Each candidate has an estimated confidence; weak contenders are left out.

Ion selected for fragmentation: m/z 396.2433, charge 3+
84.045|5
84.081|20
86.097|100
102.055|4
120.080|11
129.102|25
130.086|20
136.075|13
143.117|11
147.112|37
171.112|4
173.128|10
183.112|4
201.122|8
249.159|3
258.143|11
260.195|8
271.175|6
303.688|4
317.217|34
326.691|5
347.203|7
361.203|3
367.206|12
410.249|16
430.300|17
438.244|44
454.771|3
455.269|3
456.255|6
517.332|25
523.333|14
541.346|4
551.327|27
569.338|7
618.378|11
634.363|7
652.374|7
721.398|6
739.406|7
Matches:
- EVRALTSLGLK: confident, 99%
Elemental formula: C52H95N15O16 | Calculated mass: 1185.7081 Da | Intensity explained: 80% | Backbone bonds with an ion: 7 of 10 | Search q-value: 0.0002 | Order not fixed by the main ion series: E1-A4
Matched peaks:
147.11,y(1)
260.20,y(2)
317.22,y(3)
430.30,y(4)
517.33,y(5)
618.38,y(6)
456.26,b(4)
569.34,b(5)
129.10,y(1)-H2O
130.09,y(1)-NH3
367.21,b(3)-H2O
438.24,b(4)-H2O
551.33,b(5)-H2O
652.37,b(6)-H2O
326.69,b(6)-H2O 2+
739.41,b(7)-H2O
102.06,a(1)
201.12,a(2)
541.35,a(5)
143.12,LG-CO internal
171.11,LG internal
258.14,SLG internal
84.05,imm(E-H2O)
84.08,imm(K-NH3)
86.10,imm(L/I)

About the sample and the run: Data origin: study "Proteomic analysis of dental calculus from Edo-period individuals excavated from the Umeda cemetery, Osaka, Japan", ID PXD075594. Sample conditions: organism: Homo sapiens; material: dental calculus (archaeological). Proteins were proteolysed with trypsin. Measured on Q Exactive Plus (HCD).